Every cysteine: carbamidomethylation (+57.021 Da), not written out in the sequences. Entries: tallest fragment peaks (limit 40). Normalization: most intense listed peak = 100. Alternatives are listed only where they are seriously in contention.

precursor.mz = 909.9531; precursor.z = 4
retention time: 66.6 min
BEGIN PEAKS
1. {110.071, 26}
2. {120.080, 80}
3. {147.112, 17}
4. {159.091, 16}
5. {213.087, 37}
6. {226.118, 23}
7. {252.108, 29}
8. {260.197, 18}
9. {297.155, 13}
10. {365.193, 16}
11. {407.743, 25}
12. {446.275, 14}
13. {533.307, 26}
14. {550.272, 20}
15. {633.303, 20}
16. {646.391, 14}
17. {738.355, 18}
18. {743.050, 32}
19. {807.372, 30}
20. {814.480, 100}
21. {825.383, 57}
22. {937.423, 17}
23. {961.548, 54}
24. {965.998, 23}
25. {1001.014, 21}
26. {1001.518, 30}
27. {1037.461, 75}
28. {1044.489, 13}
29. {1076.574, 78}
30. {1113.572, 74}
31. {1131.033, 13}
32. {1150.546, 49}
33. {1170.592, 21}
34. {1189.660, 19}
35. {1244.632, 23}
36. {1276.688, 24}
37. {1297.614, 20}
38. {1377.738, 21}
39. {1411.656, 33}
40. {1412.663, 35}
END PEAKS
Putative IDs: not identified
Measured neutral mass: 3635.783 Da

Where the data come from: The sample: organism: Glycine max; material: soybean protein isolate; extract: alkaline extraction, acid precipitation, soluble at pH 7.2, ultrafiltration 3 kDa. The peptides result from digestion with trypsin. The instrument in this experiment was Orbitrap Exploris 480; ions were fragmented by HCD.